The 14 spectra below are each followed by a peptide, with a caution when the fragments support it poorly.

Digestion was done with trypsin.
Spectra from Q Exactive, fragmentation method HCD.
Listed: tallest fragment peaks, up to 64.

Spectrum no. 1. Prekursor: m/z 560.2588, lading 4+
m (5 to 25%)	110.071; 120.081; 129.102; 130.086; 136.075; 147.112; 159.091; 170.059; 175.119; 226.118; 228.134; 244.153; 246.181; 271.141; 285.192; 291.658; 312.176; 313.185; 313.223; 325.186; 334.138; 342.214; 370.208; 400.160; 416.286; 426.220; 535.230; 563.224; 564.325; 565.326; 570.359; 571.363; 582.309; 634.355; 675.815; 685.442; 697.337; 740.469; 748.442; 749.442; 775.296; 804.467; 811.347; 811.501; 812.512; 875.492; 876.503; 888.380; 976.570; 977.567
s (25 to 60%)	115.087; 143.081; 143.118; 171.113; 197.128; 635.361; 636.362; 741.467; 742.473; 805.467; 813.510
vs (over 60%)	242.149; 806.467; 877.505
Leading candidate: FDHYPDLPQWQNN(+0.98)GVNHR
Probability correct: 90%
Alternative assignments: none
Elemental formula: C100H136N30O30; Calculated monoisotopic mass: 2237.0039 Da; Precursor neutral mass: 2237.006 Da; Order taken from the database: F1-H3, P5-D6, P8-N12, G14-V15
Peak labels: 582.309 (y5) | 400.160 (b3) | 159.091 (imm(W)) | 175.119 (y1) | 563.224 (b4) | 110.071 (imm(H)) | 775.296 (b6) | 426.220 (y3) | 888.380 (b7) | 120.081 (imm(F)) | 697.337 (y6) | 136.075 (imm(Y)) | 535.230 (a4) | 291.658 (y5++) | 675.815 (y11++) | 312.176 (y2)

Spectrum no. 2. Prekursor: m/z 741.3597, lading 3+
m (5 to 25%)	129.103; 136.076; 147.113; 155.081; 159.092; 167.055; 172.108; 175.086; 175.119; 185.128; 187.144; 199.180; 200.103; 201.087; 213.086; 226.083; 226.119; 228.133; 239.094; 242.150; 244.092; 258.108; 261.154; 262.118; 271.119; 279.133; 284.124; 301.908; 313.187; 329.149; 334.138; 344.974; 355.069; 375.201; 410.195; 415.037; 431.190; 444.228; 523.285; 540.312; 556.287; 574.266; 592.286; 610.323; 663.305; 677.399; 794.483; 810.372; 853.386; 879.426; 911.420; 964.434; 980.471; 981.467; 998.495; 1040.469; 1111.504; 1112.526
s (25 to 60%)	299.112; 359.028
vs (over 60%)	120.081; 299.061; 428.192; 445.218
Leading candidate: QALNLSNEQLAETFAEW(+15.99)NK
Probability correct: 70%
Alternative assignments: anything else (prob. 30%)
Precursor neutral mass: 2221.057 Da
Peak labels: 445.218 (y3-H2O) | 120.081 (imm(F)) | 523.285 (b5-NH3) | 313.187 (b3) | 129.103 (y1-H2O) | 663.305 (y5) | 911.420 (y7) | 159.092 (imm(W)) | 981.467 (b9-NH3) | 998.495 (b9) | 540.312 (b5) | 1040.469 (y8) | 1111.504 (y9) | 980.471 (b9-H2O) | 810.372 (y6) | 200.103 (b2) | 172.108 (a2) | 410.195 (b4-NH3) | 261.154 (y2) | 574.266 (y4-H2O) | 610.323 (b6-NH3) | 147.113 (y1)

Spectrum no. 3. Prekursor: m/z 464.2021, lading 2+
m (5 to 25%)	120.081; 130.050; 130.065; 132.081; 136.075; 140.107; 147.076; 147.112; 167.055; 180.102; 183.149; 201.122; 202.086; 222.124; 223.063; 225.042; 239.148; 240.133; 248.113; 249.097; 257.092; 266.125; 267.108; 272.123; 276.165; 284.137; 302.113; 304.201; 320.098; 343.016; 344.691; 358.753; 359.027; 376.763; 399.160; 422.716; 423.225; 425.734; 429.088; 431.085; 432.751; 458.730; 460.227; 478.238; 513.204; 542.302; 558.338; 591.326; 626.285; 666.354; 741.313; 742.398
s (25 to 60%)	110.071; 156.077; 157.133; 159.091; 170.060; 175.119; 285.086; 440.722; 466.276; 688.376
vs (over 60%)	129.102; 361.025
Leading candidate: WDINDQH
Probability correct: 95%
Alternative assignments: none
Elemental formula: C40H54N12O14; Calculated monoisotopic mass: 926.3882 Da; Precursor neutral mass: 926.390 Da; Order taken from the database: none
Peak labels: 159.091 (imm(W)) | 156.077 (y1) | 110.071 (imm(H)) | 267.108 (y2-NH3) | 513.204 (y4) | 741.313 (y6) | 266.125 (y2-H2O) | 284.137 (y2) | 399.160 (y3) | 302.113 (b2) | 626.285 (y5)

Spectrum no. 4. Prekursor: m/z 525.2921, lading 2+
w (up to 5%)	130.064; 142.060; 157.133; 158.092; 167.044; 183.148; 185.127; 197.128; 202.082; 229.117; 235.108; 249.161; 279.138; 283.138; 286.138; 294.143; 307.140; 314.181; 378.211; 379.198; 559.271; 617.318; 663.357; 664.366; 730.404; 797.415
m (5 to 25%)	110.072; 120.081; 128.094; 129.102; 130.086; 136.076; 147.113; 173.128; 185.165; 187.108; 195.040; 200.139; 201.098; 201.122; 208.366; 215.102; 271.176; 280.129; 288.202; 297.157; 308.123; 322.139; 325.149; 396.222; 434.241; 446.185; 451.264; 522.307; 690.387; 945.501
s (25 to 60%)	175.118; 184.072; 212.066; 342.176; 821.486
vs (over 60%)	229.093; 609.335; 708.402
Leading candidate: NNLVSAYIR
Probability correct: 99%
Alternative assignments: none
Elemental formula: C46H76N14O14; Calculated monoisotopic mass: 1048.5665 Da; Precursor neutral mass: 1048.570 Da; Order taken from the database: none
Peak labels: 609.335 (y5) | 229.093 (b2) | 708.402 (y6) | 342.176 (b3) | 175.118 (y1) | 821.486 (y7) | 212.066 (b2-NH3) | 136.076 (imm(Y)) | 325.149 (b3-NH3) | 522.307 (y4) | 322.139 (int SAY) | 271.176 (y2-NH3) | 451.264 (y3) | 201.098 (a2) | 288.202 (y2) | 187.108 (int VS) | 434.241 (y3-NH3) | 690.387 (y6-H2O) | 158.092 (y1-NH3) | 235.108 (int AY) | 314.181 (a3)

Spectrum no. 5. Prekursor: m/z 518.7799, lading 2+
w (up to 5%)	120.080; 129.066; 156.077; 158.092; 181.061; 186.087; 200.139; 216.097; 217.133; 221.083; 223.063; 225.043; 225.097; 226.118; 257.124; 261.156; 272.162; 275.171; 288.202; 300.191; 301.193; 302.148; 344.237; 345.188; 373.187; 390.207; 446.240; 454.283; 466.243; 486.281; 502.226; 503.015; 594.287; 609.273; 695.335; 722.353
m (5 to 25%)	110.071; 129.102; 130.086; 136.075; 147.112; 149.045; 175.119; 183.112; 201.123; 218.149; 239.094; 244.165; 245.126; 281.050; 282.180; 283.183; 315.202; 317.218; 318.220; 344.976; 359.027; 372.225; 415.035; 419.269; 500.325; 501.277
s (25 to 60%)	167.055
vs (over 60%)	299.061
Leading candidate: AGQQSHIPAK
Probability correct: 99%
Alternative assignments: none
Elemental formula: C44H73N15O14; Calculated monoisotopic mass: 1035.5461 Da; Precursor neutral mass: 1035.545 Da; Order taken from the database: A1-G2, Q4-H6
Peak labels: 218.149 (y2) | 315.202 (y3) | 129.102 (y1-H2O) | 147.112 (y1) | 201.123 (y2-NH3) | 130.086 (y1-NH3) | 110.071 (imm(H)) | 200.139 (y2-H2O) | 129.066 (b2) | 609.273 (b6) | 722.353 (b7) | 257.124 (b3) | 446.240 (y8-NH3++)

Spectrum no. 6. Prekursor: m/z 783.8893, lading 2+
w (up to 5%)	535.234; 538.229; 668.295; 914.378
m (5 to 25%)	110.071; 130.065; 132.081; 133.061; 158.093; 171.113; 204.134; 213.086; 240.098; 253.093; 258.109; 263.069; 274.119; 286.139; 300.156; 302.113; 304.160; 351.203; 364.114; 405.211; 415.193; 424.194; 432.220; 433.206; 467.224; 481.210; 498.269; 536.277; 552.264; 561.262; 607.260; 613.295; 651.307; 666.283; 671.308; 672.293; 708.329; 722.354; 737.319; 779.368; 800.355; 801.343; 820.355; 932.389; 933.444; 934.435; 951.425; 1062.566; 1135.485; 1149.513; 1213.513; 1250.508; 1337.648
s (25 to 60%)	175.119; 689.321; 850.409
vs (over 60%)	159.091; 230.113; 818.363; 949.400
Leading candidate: ASHQQGLQVLM(+15.99)GAPN
Probability correct: 80%
Alternative assignments: anything else (prob. 20%)
Precursor neutral mass: 1565.764 Da
Peak labels: 230.113 (y2) | 850.409 (b8) | 213.086 (y2-NH3) | 110.071 (imm(H)) | 722.354 (b7) | 1062.566 (b10) | 133.061 (y1) | 1337.648 (b13) | 424.194 (b4) | 535.234 (b5-NH3)

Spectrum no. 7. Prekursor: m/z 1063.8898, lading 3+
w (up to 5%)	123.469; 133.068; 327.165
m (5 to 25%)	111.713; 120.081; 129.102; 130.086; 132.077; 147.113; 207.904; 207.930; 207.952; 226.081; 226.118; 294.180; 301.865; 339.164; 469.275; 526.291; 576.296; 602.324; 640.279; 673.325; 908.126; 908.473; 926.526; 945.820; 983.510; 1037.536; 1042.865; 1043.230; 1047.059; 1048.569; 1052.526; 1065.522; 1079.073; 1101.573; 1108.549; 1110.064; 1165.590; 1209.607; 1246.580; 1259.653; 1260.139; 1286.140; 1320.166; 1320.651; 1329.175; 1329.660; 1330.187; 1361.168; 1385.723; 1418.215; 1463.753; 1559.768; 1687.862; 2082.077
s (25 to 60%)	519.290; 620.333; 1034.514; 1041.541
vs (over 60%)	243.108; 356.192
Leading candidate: NQLLGM(+15.99)VAQHPDVLVGVRPN(+0.98)GLEDTPQFK
Probability correct: 98%
Alternative assignments: none
Elemental formula: C140H225N39O44S; Calculated monoisotopic mass: 3188.6288 Da; Precursor neutral mass: 3188.648 Da; Order taken from the database: N1-Q2, A8-Q9, P11-D12, V13-R18, P19-N20, G21-D24, P26-Q27
Peak labels: 243.108 (b2) | 356.192 (b3) | 1034.514 (y9) | 1041.541 (y19++) | 620.333 (y5) | 519.290 (y4) | 1110.064 (y20++) | 294.180 (y2) | 226.081 (b2-NH3) | 129.102 (y1-H2O) | 1209.607 (y22++) | 147.113 (y1) | 1108.549 (b10) | 1329.175 (y25-CH4SO++) | 1361.168 (y25++) | 469.275 (b4) | 1165.590 (y21-NH3++) | 130.086 (y1-NH3) | 1320.651 (b12) | 226.118 (int PQ) | 1101.573 (y20-NH3++) | 1246.580 (y11) | 602.324 (y5-H2O) | 526.291 (b5) | 2082.077 (y19) | 339.164 (b3-NH3) | 120.081 (imm(F)) | 673.325 (b6) | 327.165 (int TPQ)

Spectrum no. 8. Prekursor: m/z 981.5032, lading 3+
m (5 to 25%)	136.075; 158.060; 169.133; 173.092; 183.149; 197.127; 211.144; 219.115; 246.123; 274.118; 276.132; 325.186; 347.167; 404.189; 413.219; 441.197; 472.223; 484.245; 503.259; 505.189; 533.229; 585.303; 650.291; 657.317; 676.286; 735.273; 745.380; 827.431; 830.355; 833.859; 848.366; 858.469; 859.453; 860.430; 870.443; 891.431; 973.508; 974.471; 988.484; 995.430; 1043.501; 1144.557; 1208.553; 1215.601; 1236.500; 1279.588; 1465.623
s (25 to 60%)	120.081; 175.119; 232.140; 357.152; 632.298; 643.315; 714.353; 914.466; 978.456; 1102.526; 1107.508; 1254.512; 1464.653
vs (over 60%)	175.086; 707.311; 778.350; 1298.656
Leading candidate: TALENQPNLM(+15.99)IFQQPVEDLIVENDR
Probability correct: 90%
Alternative assignments: none
Elemental formula: C127H204N34O44S; Calculated monoisotopic mass: 2941.4491 Da; Precursor neutral mass: 2941.488 Da; Order taken from the database: T1-A2, L3-Q6, P7-Q14, P15-V16, E17-D18, N23-D24
Peak labels: 1298.656 (y11) | 632.298 (y5) | 120.081 (imm(F)) | 1102.526 (y9) | 175.119 (y1) | 533.229 (y4) | 745.380 (y6) | 858.469 (y7) | 404.189 (y3) | 441.197 (int PVED) | 472.223 (int PNLM(+15.99)) | 173.092 (b2) | 585.303 (int PNLM(+15.99)I) | 657.317 (b6) | 325.186 (int PNL)

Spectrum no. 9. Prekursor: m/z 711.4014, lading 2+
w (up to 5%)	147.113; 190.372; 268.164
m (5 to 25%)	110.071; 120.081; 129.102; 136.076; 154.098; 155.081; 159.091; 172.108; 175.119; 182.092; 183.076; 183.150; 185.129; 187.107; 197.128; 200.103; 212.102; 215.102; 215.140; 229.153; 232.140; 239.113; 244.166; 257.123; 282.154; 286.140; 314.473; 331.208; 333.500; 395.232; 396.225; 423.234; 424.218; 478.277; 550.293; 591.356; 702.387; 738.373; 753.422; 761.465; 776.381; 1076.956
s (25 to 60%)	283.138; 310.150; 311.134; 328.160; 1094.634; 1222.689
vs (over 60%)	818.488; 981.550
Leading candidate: QAGAIYGGLIFVGR
Probability correct: 99%
Alternative assignments: none
Elemental formula: C66H104N18O17; Calculated monoisotopic mass: 1420.7827 Da; Precursor neutral mass: 1420.788 Da; Order taken from the database: Q1-A2, G8-L9
Peak labels: 981.550 (y9) | 818.488 (y8) | 311.134 (b4-NH3) | 1222.689 (y12) | 1094.634 (y10) | 310.150 (b4-H2O) | 328.160 (b4) | 175.119 (y1) | 200.103 (b2) | 702.387 (p-H2O++) | 120.081 (imm(F)) | 136.076 (imm(Y)) | 172.108 (a2) | 232.140 (y2) | 591.356 (y5) | 423.234 (b5-H2O) | 478.277 (y4) | 182.092 (b2-H2O) | 761.465 (y7) | 183.076 (b2-NH3) | 239.113 (b3-H2O) | 424.218 (b5-NH3) | 257.123 (b3) | 185.129 (int AI) | 331.208 (y3)

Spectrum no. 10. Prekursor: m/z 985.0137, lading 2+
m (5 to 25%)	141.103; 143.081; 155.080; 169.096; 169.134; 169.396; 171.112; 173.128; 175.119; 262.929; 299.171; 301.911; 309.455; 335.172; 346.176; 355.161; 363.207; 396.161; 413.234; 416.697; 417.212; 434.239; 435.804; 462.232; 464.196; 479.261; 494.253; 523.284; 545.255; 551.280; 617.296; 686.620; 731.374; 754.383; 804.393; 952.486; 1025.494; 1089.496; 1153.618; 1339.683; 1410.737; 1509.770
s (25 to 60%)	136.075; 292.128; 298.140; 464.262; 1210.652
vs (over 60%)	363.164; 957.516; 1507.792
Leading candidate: AGYAVPAEGPVPPAIDFAAR
Probability correct: 99%
Alternative assignments: none
Elemental formula: C91H137N23O26; Calculated monoisotopic mass: 1968.0105 Da; Precursor neutral mass: 1968.013 Da; Order taken from the database: A1-Y3, P10-V11, P12-D16, F17-A19
Peak labels: 1507.792 (y15) | 957.516 (y9) | 363.164 (b4) | 292.128 (b3) | 1210.652 (y12) | 136.075 (imm(Y)) | 298.140 (int PAE) | 464.262 (y4) | 1153.618 (y11) | 551.280 (int PAEGPV) | 434.239 (a5) | 335.172 (a4) | 175.119 (y1) | 169.096 (int PA) | 355.161 (int PAEG) | 1410.737 (y14) | 141.103 (int PA-CO) | 462.232 (b5) | 1339.683 (y13) | 171.112 (int AV) | 155.080 (int GP) | 143.081 (int AA)

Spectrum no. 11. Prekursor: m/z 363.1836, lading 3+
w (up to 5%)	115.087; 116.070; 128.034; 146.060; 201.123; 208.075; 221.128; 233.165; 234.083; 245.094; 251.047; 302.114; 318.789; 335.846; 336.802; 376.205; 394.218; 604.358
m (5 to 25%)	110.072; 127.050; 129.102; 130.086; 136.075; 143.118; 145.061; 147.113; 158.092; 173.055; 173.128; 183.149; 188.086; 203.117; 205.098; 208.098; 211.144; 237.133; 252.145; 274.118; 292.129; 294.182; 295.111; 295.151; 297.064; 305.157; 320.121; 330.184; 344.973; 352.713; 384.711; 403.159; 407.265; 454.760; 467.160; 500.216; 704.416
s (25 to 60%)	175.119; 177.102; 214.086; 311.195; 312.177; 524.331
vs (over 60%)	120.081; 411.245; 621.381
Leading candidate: N(+0.98)GFM(+15.99)PLVHR
Probability correct: 98%
Alternative assignments: none
Elemental formula: C48H74N14O13S; Calculated monoisotopic mass: 1086.5281 Da; Precursor neutral mass: 1086.529 Da; Order taken from the database: N1-G2
Peak labels: 120.081 (imm(F)) | 621.381 (y5) | 411.245 (y3) | 175.119 (y1) | 312.177 (y2) | 524.331 (y4) | 177.102 (int GF-CO) | 311.195 (y5++) | 352.713 (y6-CH4SO++) | 145.061 (a2) | 183.149 (int PL-CO) | 110.072 (imm(H)) | 205.098 (int GF) | 211.144 (int PL) | 467.160 (b4) | 173.055 (b2) | 295.151 (y2-NH3) | 384.711 (y6++) | 500.216 (b5-CH4SO) | 237.133 (int VH) | 295.111 (int FM(+15.99)) | 403.159 (b4-CH4SO) | 292.129 (a3) | 158.092 (y1-NH3) | 320.121 (b3) | 704.416 (y6-CH4SO) | 302.114 (b3-H2O) | 604.358 (y5-NH3) | 394.218 (y3-NH3) | 245.094 (int M(+15.99)P)

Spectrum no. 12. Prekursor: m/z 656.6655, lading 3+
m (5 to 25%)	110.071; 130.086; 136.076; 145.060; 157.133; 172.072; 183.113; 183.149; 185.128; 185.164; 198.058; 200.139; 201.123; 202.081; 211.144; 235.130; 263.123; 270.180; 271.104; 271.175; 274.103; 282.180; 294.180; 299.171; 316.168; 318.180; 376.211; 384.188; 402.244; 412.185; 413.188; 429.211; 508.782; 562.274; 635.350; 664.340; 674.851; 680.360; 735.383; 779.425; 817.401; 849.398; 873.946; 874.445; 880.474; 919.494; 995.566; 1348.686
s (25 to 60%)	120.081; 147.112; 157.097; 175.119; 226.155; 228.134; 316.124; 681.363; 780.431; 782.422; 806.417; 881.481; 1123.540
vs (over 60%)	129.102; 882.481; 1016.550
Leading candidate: GVLAMM(+15.99)PKPEDFPYTVR picked at isotope +1
Probability correct: 45%
Alternative assignments: GVLAM(+15.99)MPKPEDFPYTVR picked at isotope +1 (prob. 40%)
Precursor neutral mass: 1966.975 Da (M+1 peak)
Peak labels (top candidate): 129.102 (a2) | 1123.540 (y9) | 782.422 (y6) | 157.097 (b2) | 120.081 (imm(F)) | 175.119 (y1) | 635.350 (y5) | 1348.686 (y11) | 270.180 (b3) | 562.274 (y9++) | 849.398 (y14++) | 318.180 (y5++) | 817.401 (y14-CH4SO++) | 674.851 (y11++) | 136.076 (imm(Y)) | 316.168 (int LAM)

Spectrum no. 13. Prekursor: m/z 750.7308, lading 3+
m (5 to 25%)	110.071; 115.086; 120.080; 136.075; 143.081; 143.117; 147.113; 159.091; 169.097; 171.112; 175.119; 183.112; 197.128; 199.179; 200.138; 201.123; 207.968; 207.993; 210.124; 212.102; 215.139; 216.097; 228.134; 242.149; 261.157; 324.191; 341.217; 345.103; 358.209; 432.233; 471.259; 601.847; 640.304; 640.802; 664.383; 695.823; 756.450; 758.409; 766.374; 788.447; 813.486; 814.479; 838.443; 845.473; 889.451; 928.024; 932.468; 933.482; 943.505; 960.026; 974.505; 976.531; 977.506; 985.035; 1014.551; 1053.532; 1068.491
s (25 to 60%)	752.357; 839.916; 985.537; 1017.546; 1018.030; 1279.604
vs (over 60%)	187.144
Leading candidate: QVIFLGALQPNDDSSPHLAAR picked at isotope +1
Probability correct: 90%
Alternative assignments: none
Elemental formula: C99H157N29O31; Calculated monoisotopic mass: 2248.1600 Da; Precursor neutral mass: 2249.171 Da (M+1 peak); Order taken from the database: Q1-V2, F4-Q9, P10-N11, P16-A20
Peak labels: 1279.604 (y12) | 752.357 (y14-NH3++) | 120.080 (imm(F)) | 175.119 (y1) | 110.071 (imm(H)) | 242.149 (int LGA) | 200.138 (a2) | 228.134 (b2) | 640.802 (y12++ 13C) | 664.383 (y6) | 640.304 (y12++) | 341.217 (b3) | 838.443 (y8) | 695.823 (y13-NH3++) | 1068.491 (y10) | 210.124 (b2-H2O) | 345.103 (int NDD) | 324.191 (b3-NH3) | 471.259 (b4-NH3)

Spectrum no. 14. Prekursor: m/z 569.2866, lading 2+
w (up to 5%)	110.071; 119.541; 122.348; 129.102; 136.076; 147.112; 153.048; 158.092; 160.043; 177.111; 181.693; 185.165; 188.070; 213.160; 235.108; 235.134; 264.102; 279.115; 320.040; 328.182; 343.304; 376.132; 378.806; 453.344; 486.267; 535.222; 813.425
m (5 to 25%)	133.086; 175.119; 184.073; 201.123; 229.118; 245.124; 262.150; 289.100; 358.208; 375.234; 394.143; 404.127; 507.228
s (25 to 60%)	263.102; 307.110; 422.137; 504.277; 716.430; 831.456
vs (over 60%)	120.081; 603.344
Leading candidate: (+27.99)-MFDIVELSR
Probability correct: 85%
Alternative assignments: anything else (prob. 15%)
Elemental formula: C50H80N12O16S; Calculated monoisotopic mass: 1136.5536 Da; Precursor neutral mass: 1136.559 Da; Order taken from the database: none
Peak labels: 120.081 (imm(F)) | 603.344 (y5) | 504.277 (y4) | 307.110 (b2) | 263.102 (int FD) | 831.456 (y7) | 422.137 (b3) | 716.430 (y6) | 375.234 (y3) | 175.119 (y1) | 404.127 (b3-H2O) | 262.150 (y2) | 289.100 (b2-H2O) | 201.123 (int LS) | 229.118 (int DI) | 245.124 (y2-NH3) | 358.208 (y3-NH3) | 507.228 (a4) | 394.143 (a3) | 535.222 (b4) | 486.267 (y4-H2O) | 158.092 (y1-NH3) | 235.108 (int FD-CO) | 213.160 (int IV) | 185.165 (int IV-CO) | 279.115 (a2) | 160.043 (b1)